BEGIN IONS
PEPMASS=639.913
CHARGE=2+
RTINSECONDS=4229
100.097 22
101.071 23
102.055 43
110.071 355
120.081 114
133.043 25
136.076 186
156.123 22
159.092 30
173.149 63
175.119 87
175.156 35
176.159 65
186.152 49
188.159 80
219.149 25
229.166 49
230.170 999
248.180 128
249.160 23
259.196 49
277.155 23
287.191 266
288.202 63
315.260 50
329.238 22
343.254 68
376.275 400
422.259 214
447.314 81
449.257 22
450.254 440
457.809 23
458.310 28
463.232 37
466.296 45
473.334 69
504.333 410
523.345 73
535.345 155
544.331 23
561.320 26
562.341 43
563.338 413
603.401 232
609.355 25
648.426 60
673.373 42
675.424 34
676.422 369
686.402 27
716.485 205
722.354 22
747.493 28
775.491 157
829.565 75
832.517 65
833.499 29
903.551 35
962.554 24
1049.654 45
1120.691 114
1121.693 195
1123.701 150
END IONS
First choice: (tmt)-GYILVGAK(tmt)
Estimated confidence: 99%
PTMs: a TMT 6/10/11-plex tag on the N-terminus and a TMT 6/10/11-plex tag on K8; Monoisotopic mass: 1277.8113 Da; Intensity explained: 66%; Bonds covered: 7 of 7; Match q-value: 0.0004; Observed mass: 1277.811 Da; Residues the ladder does not order: none
Ion assignments: 376.275 is y1 | 447.314 is y2 | 504.333 is y3 | 603.401 is y4 | 716.485 is y5 | 829.565 is y6 | 287.191 is b1 | 450.254 is b2 | 563.338 is b3 | 676.422 is b4 | 775.491 is b5 | 832.517 is b6 | 903.551 is b7 | 259.196 is a1 | 422.259 is a2 | 535.345 is a3 | 648.426 is a4 | 747.493 is a5 | 249.160 is internal YI-CO | 277.155 is internal YI | 136.076 is Y immonium | 230.170 is intact tag

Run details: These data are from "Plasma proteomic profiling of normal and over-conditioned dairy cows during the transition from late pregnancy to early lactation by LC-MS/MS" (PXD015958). The sample is from Bos taurus. The study asks how the plasma proteome of dairy cows changes during the transition from late pregnancy to early lactation, and whether it differs between over-conditioned (high body condition score) and normal cows. Plasma from 5 cows per group at days -49, +7 and +21 relative to calving was measured by TMT 10plex quantitative proteomics, with a pooled internal standard in each plex. Experimental condition: strain: Holstein; material: blood plasma. Proteolysis: trypsin. Instrument | Q Exactive Plus.